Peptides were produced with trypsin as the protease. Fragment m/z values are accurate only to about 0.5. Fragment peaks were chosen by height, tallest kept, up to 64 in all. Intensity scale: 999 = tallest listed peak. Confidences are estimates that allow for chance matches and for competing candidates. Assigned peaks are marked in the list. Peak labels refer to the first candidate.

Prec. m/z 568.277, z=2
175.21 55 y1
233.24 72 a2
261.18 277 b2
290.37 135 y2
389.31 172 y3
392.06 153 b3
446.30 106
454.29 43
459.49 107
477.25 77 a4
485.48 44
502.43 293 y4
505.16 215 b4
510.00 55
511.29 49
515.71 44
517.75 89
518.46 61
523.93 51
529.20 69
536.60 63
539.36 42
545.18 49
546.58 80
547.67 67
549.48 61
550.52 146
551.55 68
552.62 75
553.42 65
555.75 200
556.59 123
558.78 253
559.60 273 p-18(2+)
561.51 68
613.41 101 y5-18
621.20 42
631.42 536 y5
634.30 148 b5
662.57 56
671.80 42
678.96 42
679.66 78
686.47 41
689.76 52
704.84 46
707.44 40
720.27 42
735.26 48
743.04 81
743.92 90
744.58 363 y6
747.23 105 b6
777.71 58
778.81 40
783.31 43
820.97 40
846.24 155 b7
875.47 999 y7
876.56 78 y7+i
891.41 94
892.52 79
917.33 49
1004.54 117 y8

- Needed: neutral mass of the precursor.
  Multiplying (m/z − 1.00728) by 2 gives a neutral mass of 1134.539 Da.

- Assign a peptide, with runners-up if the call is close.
  MEMIELVDR - 0.99

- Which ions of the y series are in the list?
  y1, y2, y3, y4, y5, y6, y7 and y8.

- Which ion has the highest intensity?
  The annotation at m/z 875.47 is y7, which stands for the last 7 residues (MIELVDR), charge 1+.

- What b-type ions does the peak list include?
  b2, b3, b4, b5, b6 and b7.

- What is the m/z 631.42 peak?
  m/z: 631.42 | Ion: y5 | Description: the last 5 residues (ELVDR), charge 1+